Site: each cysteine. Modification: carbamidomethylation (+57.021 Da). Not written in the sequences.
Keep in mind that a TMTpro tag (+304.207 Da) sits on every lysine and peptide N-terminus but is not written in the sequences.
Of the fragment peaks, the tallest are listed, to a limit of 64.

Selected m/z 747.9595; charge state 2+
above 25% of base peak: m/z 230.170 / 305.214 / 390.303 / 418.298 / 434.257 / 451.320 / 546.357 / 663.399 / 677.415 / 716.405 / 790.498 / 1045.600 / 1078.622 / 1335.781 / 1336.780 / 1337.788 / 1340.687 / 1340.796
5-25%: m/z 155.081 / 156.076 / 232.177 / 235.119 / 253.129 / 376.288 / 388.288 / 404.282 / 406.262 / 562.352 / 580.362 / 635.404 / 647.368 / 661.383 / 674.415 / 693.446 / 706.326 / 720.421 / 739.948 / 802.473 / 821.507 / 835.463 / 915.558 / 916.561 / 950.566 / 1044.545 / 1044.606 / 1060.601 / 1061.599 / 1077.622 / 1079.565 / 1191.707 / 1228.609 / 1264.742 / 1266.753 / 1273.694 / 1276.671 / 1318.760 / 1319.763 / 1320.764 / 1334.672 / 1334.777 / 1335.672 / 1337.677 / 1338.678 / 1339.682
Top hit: IQQQLEK
Certainty: 55%
Could also be: LQQQLEK (confidence 40%)
I/L variants: identical fragment masses.
Measured neutral mass: 1493.904 Da
Annotated peaks, assuming the first: 418.298 b1; 451.320 y1; 305.214 intact tag; 546.357 b2; 390.303 a1; 693.446 y3; 580.362 y2; 802.473 b4; 674.415 b3; 915.558 b5; 1077.622 y6; 1061.599 y6-NH3 M+1; 821.507 y4; 1044.606 b6; 1060.601 y6-NH3; 562.352 y2-H2O

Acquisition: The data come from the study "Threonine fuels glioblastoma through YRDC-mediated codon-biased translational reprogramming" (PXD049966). The biological material was derived from Homo sapiens. Digest: trypsin. Mass spectrometer Orbitrap Fusion Lumos, fragmentation HCD.